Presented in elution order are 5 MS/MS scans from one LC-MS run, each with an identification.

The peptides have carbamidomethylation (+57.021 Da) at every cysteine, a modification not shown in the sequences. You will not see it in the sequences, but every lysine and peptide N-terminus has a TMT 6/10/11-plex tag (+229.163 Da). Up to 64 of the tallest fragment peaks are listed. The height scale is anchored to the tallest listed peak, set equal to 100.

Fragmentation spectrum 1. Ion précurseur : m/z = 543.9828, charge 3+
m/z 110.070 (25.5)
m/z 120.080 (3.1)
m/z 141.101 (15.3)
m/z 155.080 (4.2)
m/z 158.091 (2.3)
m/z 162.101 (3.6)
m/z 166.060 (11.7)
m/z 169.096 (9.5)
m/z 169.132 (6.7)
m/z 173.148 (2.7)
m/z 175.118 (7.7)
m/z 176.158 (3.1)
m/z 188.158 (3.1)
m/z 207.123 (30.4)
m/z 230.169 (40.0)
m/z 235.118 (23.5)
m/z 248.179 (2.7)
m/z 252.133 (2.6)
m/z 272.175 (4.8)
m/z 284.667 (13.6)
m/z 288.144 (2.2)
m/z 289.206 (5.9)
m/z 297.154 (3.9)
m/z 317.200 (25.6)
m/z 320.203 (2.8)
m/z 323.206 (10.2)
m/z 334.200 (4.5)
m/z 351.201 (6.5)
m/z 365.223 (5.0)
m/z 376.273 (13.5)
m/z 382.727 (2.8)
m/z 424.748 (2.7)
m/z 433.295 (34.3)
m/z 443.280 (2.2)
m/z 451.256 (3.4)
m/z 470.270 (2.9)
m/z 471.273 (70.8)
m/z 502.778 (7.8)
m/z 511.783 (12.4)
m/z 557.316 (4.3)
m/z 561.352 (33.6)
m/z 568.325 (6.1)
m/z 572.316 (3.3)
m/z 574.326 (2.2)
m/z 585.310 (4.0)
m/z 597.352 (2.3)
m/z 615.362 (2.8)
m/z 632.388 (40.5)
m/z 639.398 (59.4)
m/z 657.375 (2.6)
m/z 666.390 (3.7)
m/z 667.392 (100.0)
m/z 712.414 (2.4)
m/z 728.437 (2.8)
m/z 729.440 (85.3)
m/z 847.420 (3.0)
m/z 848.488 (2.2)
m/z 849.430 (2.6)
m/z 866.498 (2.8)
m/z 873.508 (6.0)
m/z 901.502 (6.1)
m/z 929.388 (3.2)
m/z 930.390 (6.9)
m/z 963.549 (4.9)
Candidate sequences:
* SPGPVPHPAQGK | 0.99
Molecular formula: C68[13C]8H122N18[15N]2O19
Precursor error: -8.5 ppm
Neutral mass: 1628.927 Da
Peak annotations:
m/z 110.070 (25.5) [imm(H)]
m/z 120.080 (3.1) [?]
m/z 141.101 (15.3) [internal-PA-CO]
m/z 155.080 (4.2) [internal-PG]
m/z 158.091 (2.3) [?]
m/z 162.101 (3.6) [?]
m/z 166.060 (11.7) [?]
m/z 169.096 (9.5) [internal-PA]
m/z 169.132 (6.7) [?]
m/z 173.148 (2.7) [?]
m/z 175.118 (7.7) [?]
m/z 176.158 (3.1) [?]
m/z 188.158 (3.1) [?]
m/z 207.123 (30.4) [internal-PH-CO]
m/z 230.169 (40.0) [cleaved tag]
m/z 235.118 (23.5) [internal-PH]
m/z 248.179 (2.7) [?]
m/z 252.133 (2.6) [internal-PGP]
m/z 272.175 (4.8) [?]
m/z 284.667 (13.6) [?]
m/z 288.144 (2.2) [?]
m/z 289.206 (5.9) [a1+]
m/z 297.154 (3.9) [internal-PAQ]
m/z 317.200 (25.6) [b1+]
m/z 320.203 (2.8) [?]
m/z 323.206 (10.2) [?]
m/z 334.200 (4.5) [?]
m/z 351.201 (6.5) [internal-PGPV]
m/z 365.223 (5.0) [y5++]
m/z 376.273 (13.5) [y1+]
m/z 382.727 (2.8) [?]
m/z 424.748 (2.7) [?]
m/z 433.295 (34.3) [y2+]
m/z 443.280 (2.2) [a3+]
m/z 451.256 (3.4) [b7++]
m/z 470.270 (2.9) [?]
m/z 471.273 (70.8) [b3+]
m/z 502.778 (7.8) [?]
m/z 511.783 (12.4) [?]
m/z 557.316 (4.3) [?]
m/z 561.352 (33.6) [y3+]
m/z 568.325 (6.1) [b4+]
m/z 572.316 (3.3) [?]
m/z 574.326 (2.2) [?]
m/z 585.310 (4.0) [internal-PGPVPH]
m/z 597.352 (2.3) [?]
m/z 615.362 (2.8) [y4-NH3+]
m/z 632.388 (40.5) [y4+]
m/z 639.398 (59.4) [a5+]
m/z 657.375 (2.6) [y11++]
m/z 666.390 (3.7) [?]
m/z 667.392 (100.0) [b5+]
m/z 712.414 (2.4) [y5-NH3+]
m/z 728.437 (2.8) [?]
m/z 729.440 (85.3) [y5+]
m/z 847.420 (3.0) [?]
m/z 848.488 (2.2) [?]
m/z 849.430 (2.6) [?]
m/z 866.498 (2.8) [y6+]
m/z 873.508 (6.0) [a7+]
m/z 901.502 (6.1) [b7+]
m/z 929.388 (3.2) [?]
m/z 930.390 (6.9) [?]
m/z 963.549 (4.9) [y7+]

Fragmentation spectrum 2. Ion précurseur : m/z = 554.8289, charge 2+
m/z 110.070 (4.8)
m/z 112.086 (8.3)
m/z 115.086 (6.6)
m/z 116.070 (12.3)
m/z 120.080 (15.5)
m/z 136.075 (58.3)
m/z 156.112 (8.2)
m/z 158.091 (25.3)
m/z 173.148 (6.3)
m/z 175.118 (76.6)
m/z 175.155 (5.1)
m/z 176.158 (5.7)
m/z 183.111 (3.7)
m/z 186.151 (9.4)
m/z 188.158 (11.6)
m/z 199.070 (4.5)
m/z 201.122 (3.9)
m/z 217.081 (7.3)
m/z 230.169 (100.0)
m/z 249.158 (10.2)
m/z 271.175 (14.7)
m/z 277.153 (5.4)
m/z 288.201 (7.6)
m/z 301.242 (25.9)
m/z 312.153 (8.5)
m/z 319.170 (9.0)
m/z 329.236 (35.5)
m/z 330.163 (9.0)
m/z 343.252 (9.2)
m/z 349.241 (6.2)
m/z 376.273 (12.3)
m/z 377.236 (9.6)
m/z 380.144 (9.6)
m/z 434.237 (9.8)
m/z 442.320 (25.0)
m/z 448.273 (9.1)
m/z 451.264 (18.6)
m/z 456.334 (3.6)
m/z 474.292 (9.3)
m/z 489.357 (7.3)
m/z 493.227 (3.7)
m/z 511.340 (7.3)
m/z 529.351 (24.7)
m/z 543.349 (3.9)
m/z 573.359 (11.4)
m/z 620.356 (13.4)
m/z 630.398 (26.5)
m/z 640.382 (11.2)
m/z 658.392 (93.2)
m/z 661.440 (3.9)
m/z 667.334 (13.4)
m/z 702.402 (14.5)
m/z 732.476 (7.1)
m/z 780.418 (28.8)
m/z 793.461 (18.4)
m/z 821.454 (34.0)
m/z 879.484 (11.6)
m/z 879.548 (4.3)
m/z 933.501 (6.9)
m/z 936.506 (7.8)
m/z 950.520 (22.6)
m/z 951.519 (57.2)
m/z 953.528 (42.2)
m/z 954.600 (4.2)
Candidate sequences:
* VLSEYLR | 0.99
Molecular formula: C48[13C]4H86N11[15N]O14
Precursor error: -5.3 ppm
Neutral mass: 1107.643 Da
Peak annotations:
m/z 110.070 (4.8) [?]
m/z 112.086 (8.3) [imm(R-NH3)]
m/z 115.086 (6.6) [?]
m/z 116.070 (12.3) [?]
m/z 120.080 (15.5) [?]
m/z 136.075 (58.3) [imm(Y)]
m/z 156.112 (8.2) [?]
m/z 158.091 (25.3) [y1-NH3+]
m/z 173.148 (6.3) [?]
m/z 175.118 (76.6) [y1+]
m/z 175.155 (5.1) [?]
m/z 176.158 (5.7) [?]
m/z 183.111 (3.7) [internal-LS-H2O]
m/z 186.151 (9.4) [?]
m/z 188.158 (11.6) [?]
m/z 199.070 (4.5) [internal-SE-H2O]
m/z 201.122 (3.9) [internal-LS]
m/z 217.081 (7.3) [internal-SE]
m/z 230.169 (100.0) [cleaved tag]
m/z 249.158 (10.2) [internal-YL-CO]
m/z 271.175 (14.7) [y2-NH3+]
m/z 277.153 (5.4) [internal-YL]
m/z 288.201 (7.6) [y2+]
m/z 301.242 (25.9) [a1+]
m/z 312.153 (8.5) [internal-LSE-H2O]
m/z 319.170 (9.0) [?]
m/z 329.236 (35.5) [b1+]
m/z 330.163 (9.0) [internal-LSE]
m/z 343.252 (9.2) [?]
m/z 349.241 (6.2) [?]
m/z 376.273 (12.3) [?]
m/z 377.236 (9.6) [?]
m/z 380.144 (9.6) [internal-SEY]
m/z 434.237 (9.8) [y3-NH3+]
m/z 442.320 (25.0) [b2+]
m/z 448.273 (9.1) [?]
m/z 451.264 (18.6) [y3+]
m/z 456.334 (3.6) [?]
m/z 474.292 (9.3) [?]
m/z 489.357 (7.3) [?]
m/z 493.227 (3.7) [internal-LSEY]
m/z 511.340 (7.3) [b3-H2O+]
m/z 529.351 (24.7) [b3+]
m/z 543.349 (3.9) [?]
m/z 573.359 (11.4) [?]
m/z 620.356 (13.4) [?]
m/z 630.398 (26.5) [a4+]
m/z 640.382 (11.2) [b4-H2O+]
m/z 658.392 (93.2) [b4+]
m/z 661.440 (3.9) [?]
m/z 667.334 (13.4) [y5+]
m/z 702.402 (14.5) [?]
m/z 732.476 (7.1) [?]
m/z 780.418 (28.8) [y6+]
m/z 793.461 (18.4) [a5+]
m/z 821.454 (34.0) [b5+]
m/z 879.484 (11.6) [?]
m/z 879.548 (4.3) [?]
m/z 933.501 (6.9) [?]
m/z 936.506 (7.8) [?]
m/z 950.520 (22.6) [?]
m/z 951.519 (57.2) [?]
m/z 953.528 (42.2) [?]
m/z 954.600 (4.2) [?]

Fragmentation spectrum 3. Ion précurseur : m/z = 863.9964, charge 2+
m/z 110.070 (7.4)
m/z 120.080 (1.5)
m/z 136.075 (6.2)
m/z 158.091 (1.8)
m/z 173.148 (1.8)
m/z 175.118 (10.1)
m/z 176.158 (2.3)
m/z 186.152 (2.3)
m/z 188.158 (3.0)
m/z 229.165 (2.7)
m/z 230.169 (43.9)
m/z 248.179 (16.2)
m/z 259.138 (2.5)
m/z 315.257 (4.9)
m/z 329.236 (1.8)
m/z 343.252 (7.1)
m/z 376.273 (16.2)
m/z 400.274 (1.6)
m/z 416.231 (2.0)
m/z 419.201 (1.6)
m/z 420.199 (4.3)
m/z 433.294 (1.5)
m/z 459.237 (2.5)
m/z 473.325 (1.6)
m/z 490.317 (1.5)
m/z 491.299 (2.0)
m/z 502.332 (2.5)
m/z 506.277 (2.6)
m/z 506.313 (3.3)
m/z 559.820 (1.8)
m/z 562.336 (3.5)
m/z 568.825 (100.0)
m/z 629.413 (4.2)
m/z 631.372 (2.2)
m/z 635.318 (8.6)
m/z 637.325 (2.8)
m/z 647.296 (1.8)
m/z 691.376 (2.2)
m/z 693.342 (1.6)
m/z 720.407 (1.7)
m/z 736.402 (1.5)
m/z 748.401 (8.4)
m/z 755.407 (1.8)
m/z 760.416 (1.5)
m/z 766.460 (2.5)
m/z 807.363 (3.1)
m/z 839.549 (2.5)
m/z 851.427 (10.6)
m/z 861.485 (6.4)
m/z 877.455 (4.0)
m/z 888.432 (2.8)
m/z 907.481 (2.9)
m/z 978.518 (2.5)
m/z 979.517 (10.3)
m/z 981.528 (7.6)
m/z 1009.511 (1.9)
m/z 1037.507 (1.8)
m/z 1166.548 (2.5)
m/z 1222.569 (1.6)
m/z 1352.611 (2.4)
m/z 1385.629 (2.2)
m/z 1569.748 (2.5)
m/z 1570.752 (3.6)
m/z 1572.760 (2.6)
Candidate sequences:
* NDMGLQPLPVGK | 0.90
Molecular formula: C71[13C]8H133N17[15N]2O21S
Precursor error: -4.1 ppm
Neutral mass: 1725.978 Da
Peak annotations:
m/z 110.070 (7.4) [?]
m/z 120.080 (1.5) [?]
m/z 136.075 (6.2) [?]
m/z 158.091 (1.8) [?]
m/z 173.148 (1.8) [?]
m/z 175.118 (10.1) [?]
m/z 176.158 (2.3) [?]
m/z 186.152 (2.3) [?]
m/z 188.158 (3.0) [?]
m/z 229.165 (2.7) [?]
m/z 230.169 (43.9) [cleaved tag]
m/z 248.179 (16.2) [?]
m/z 259.138 (2.5) [?]
m/z 315.257 (4.9) [?]
m/z 329.236 (1.8) [?]
m/z 343.252 (7.1) [?]
m/z 376.273 (16.2) [y1+]
m/z 400.274 (1.6) [?]
m/z 416.231 (2.0) [?]
m/z 419.201 (1.6) [?]
m/z 420.199 (4.3) [?]
m/z 433.294 (1.5) [y2+]
m/z 459.237 (2.5) [b2+]
m/z 473.325 (1.6) [?]
m/z 490.317 (1.5) [?]
m/z 491.299 (2.0) [?]
m/z 502.332 (2.5) [?]
m/z 506.277 (2.6) [?]
m/z 506.313 (3.3) [?]
m/z 559.820 (1.8) [?]
m/z 562.336 (3.5) [?]
m/z 568.825 (100.0) [?]
m/z 629.413 (4.2) [y4+]
m/z 631.372 (2.2) [?]
m/z 635.318 (8.6) [?]
m/z 637.325 (2.8) [?]
m/z 647.296 (1.8) [b4+]
m/z 691.376 (2.2) [?]
m/z 693.342 (1.6) [?]
m/z 720.407 (1.7) [?]
m/z 736.402 (1.5) [?]
m/z 748.401 (8.4) [?]
m/z 755.407 (1.8) [?]
m/z 760.416 (1.5) [?]
m/z 766.460 (2.5) [?]
m/z 807.363 (3.1) [?]
m/z 839.549 (2.5) [y6+]
m/z 851.427 (10.6) [?]
m/z 861.485 (6.4) [?]
m/z 877.455 (4.0) [?]
m/z 888.432 (2.8) [b6+]
m/z 907.481 (2.9) [?]
m/z 978.518 (2.5) [?]
m/z 979.517 (10.3) [?]
m/z 981.528 (7.6) [?]
m/z 1009.511 (1.9) [?]
m/z 1037.507 (1.8) [?]
m/z 1166.548 (2.5) [?]
m/z 1222.569 (1.6) [?]
m/z 1352.611 (2.4) [?]
m/z 1385.629 (2.2) [?]
m/z 1569.748 (2.5) [?]
m/z 1570.752 (3.6) [?]
m/z 1572.760 (2.6) [?]
Probable second peptide in the scan: LYTEDWEADK, 2+, precursor 864.44. Ions: y2+ 491.299, b2+ 506.313, y3+ 562.336, y4+ 691.376, b4+ 736.402, b5+ 851.427, y5+ 877.455, b6+ 1037.507, b7+ 1166.548, y8+ 1222.569, b9+ 1352.611, y9+ 1385.629

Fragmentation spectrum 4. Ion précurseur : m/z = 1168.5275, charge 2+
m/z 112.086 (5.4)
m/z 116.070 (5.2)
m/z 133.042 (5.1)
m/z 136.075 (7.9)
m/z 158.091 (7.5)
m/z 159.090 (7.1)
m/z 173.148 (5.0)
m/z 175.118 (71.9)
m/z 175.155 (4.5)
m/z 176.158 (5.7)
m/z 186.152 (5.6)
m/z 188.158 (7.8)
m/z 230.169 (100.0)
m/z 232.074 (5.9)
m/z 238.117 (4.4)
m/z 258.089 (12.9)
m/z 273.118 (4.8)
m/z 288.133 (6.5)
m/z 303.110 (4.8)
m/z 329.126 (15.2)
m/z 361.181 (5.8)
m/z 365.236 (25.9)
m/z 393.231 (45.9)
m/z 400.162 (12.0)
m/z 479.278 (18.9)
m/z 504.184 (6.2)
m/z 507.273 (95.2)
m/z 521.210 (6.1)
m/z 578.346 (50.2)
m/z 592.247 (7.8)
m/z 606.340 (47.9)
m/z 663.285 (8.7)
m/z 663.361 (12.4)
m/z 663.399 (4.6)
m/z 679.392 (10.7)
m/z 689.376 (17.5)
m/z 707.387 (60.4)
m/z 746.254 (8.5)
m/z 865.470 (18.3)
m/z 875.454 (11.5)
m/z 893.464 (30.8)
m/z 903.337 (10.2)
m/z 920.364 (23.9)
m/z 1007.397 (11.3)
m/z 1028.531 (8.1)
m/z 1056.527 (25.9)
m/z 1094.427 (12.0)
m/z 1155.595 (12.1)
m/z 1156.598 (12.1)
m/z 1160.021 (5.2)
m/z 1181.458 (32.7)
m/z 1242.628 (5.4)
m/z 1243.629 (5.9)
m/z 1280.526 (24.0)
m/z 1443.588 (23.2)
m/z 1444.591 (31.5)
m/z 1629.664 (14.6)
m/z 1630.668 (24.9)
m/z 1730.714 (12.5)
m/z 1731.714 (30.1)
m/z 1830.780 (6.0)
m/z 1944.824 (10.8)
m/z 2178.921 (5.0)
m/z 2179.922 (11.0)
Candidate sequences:
* YNVTWYVSSSPCAACADR | 0.99
Molecular formula: C98[13C]4H151N26[15N]O32S2
Precursor error: -6.8 ppm
Neutral mass: 2335.040 Da
Peak annotations:
m/z 112.086 (5.4) [imm(R-NH3)]
m/z 116.070 (5.2) [?]
m/z 133.042 (5.1) [imm(C(cam))]
m/z 136.075 (7.9) [imm(Y)]
m/z 158.091 (7.5) [y1-NH3+]
m/z 159.090 (7.1) [imm(W)]
m/z 173.148 (5.0) [?]
m/z 175.118 (71.9) [y1+]
m/z 175.155 (4.5) [?]
m/z 176.158 (5.7) [?]
m/z 186.152 (5.6) [?]
m/z 188.158 (7.8) [?]
m/z 230.169 (100.0) [cleaved tag]
m/z 232.074 (5.9) [internal-CA]
m/z 238.117 (4.4) [?]
m/z 258.089 (12.9) [internal-PC]
m/z 273.118 (4.8) [y2-NH3+]
m/z 288.133 (6.5) [internal-TW]
m/z 303.110 (4.8) [internal-CAA]
m/z 329.126 (15.2) [internal-PCA]
m/z 361.181 (5.8) [y3+]
m/z 365.236 (25.9) [a1+]
m/z 393.231 (45.9) [b1+]
m/z 400.162 (12.0) [internal-PCAA]
m/z 479.278 (18.9) [a2+]
m/z 504.184 (6.2) [y4-NH3+]
m/z 507.273 (95.2) [b2+]
m/z 521.210 (6.1) [y4+]
m/z 578.346 (50.2) [a3+]
m/z 592.247 (7.8) [y5+]
m/z 606.340 (47.9) [b3+]
m/z 663.285 (8.7) [y6+]
m/z 663.361 (12.4) [?]
m/z 663.399 (4.6) [?]
m/z 679.392 (10.7) [a4+]
m/z 689.376 (17.5) [b4-H2O+]
m/z 707.387 (60.4) [b4+]
m/z 746.254 (8.5) [?]
m/z 865.470 (18.3) [a5+]
m/z 875.454 (11.5) [b5-H2O+]
m/z 893.464 (30.8) [b5+]
m/z 903.337 (10.2) [y8-NH3+]
m/z 920.364 (23.9) [y8+]
m/z 1007.397 (11.3) [y9+]
m/z 1028.531 (8.1) [a6+]
m/z 1056.527 (25.9) [b6+]
m/z 1094.427 (12.0) [y10+]
m/z 1155.595 (12.1) [b7+]
m/z 1156.598 (12.1) [b7+ isotope]
m/z 1160.021 (5.2) [parent-NH3++]
m/z 1181.458 (32.7) [y11+]
m/z 1242.628 (5.4) [b8+]
m/z 1243.629 (5.9) [b8+ isotope]
m/z 1280.526 (24.0) [y12+]
m/z 1443.588 (23.2) [y13+]
m/z 1444.591 (31.5) [y13+ isotope]
m/z 1629.664 (14.6) [y14+]
m/z 1630.668 (24.9) [y14+ isotope]
m/z 1730.714 (12.5) [y15+]
m/z 1731.714 (30.1) [?]
m/z 1830.780 (6.0) [?]
m/z 1944.824 (10.8) [?]
m/z 2178.921 (5.0) [?]
m/z 2179.922 (11.0) [?]

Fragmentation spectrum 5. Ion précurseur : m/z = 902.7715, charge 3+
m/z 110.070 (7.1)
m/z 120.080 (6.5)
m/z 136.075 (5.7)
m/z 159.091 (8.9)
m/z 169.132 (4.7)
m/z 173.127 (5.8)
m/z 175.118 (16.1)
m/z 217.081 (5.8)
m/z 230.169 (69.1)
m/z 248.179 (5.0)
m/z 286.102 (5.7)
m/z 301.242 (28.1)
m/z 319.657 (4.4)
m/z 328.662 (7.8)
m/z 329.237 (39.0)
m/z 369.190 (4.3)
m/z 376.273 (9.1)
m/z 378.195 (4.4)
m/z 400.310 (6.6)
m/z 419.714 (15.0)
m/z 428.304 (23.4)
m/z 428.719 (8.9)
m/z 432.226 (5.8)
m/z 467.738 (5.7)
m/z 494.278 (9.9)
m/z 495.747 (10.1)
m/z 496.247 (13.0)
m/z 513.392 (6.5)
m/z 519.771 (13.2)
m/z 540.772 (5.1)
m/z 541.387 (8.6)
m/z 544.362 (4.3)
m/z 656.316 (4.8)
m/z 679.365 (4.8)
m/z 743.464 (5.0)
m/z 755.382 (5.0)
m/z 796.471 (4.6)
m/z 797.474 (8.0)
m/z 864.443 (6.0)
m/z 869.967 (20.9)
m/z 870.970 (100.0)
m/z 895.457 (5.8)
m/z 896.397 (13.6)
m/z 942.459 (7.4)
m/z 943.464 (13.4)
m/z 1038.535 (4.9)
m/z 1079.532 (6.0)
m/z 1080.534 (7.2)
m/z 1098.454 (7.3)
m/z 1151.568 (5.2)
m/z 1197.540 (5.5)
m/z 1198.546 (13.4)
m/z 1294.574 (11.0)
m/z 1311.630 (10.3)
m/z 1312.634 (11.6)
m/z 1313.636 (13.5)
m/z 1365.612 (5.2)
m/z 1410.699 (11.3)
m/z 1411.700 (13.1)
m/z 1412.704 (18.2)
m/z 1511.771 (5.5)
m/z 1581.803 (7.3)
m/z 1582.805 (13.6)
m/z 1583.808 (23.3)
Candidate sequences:
* SDHSVTLSWVAPVSDGGGGLCGYR | 0.90
Molecular formula: C114[13C]4H181N32[15N]O38S
Precursor error: -5.3 ppm
Neutral mass: 2705.293 Da
Peak annotations:
m/z 110.070 (7.1) [imm(H)]
m/z 120.080 (6.5) [?]
m/z 136.075 (5.7) [imm(Y)]
m/z 159.091 (8.9) [imm(W)]
m/z 169.132 (4.7) [?]
m/z 173.127 (5.8) [?]
m/z 175.118 (16.1) [y1+]
m/z 217.081 (5.8) [?]
m/z 230.169 (69.1) [cleaved tag]
m/z 248.179 (5.0) [?]
m/z 286.102 (5.7) [?]
m/z 301.242 (28.1) [?]
m/z 319.657 (4.4) [b4-H2O++]
m/z 328.662 (7.8) [b4++]
m/z 329.237 (39.0) [?]
m/z 369.190 (4.3) [b5-H2O++]
m/z 376.273 (9.1) [?]
m/z 378.195 (4.4) [b5++]
m/z 400.310 (6.6) [?]
m/z 419.714 (15.0) [b6-H2O++]
m/z 428.304 (23.4) [?]
m/z 428.719 (8.9) [b6++]
m/z 432.226 (5.8) [b2+]
m/z 467.738 (5.7) [?]
m/z 494.278 (9.9) [?]
m/z 495.747 (10.1) [?]
m/z 496.247 (13.0) [?]
m/z 513.392 (6.5) [?]
m/z 519.771 (13.2) [b8-H2O++]
m/z 540.772 (5.1) [?]
m/z 541.387 (8.6) [?]
m/z 544.362 (4.3) [?]
m/z 656.316 (4.8) [b4+]
m/z 679.365 (4.8) [?]
m/z 743.464 (5.0) [?]
m/z 755.382 (5.0) [b5+]
m/z 796.471 (4.6) [?]
m/z 797.474 (8.0) [?]
m/z 864.443 (6.0) [?]
m/z 869.967 (20.9) [?]
m/z 870.970 (100.0) [?]
m/z 895.457 (5.8) [?]
m/z 896.397 (13.6) [y9+]
m/z 942.459 (7.4) [?]
m/z 943.464 (13.4) [?]
m/z 1038.535 (4.9) [b8-H2O+]
m/z 1079.532 (6.0) [?]
m/z 1080.534 (7.2) [?]
m/z 1098.454 (7.3) [y11+]
m/z 1151.568 (5.2) [?]
m/z 1197.540 (5.5) [?]
m/z 1198.546 (13.4) [?]
m/z 1294.574 (11.0) [y13+]
m/z 1311.630 (10.3) [?]
m/z 1312.634 (11.6) [?]
m/z 1313.636 (13.5) [?]
m/z 1365.612 (5.2) [y14+]
m/z 1410.699 (11.3) [?]
m/z 1411.700 (13.1) [?]
m/z 1412.704 (18.2) [?]
m/z 1511.771 (5.5) [?]
m/z 1581.803 (7.3) [?]
m/z 1582.805 (13.6) [?]
m/z 1583.808 (23.3) [?]

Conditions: Protein cleavage by trypsin. Tandem mass spectra were obtained by HCD.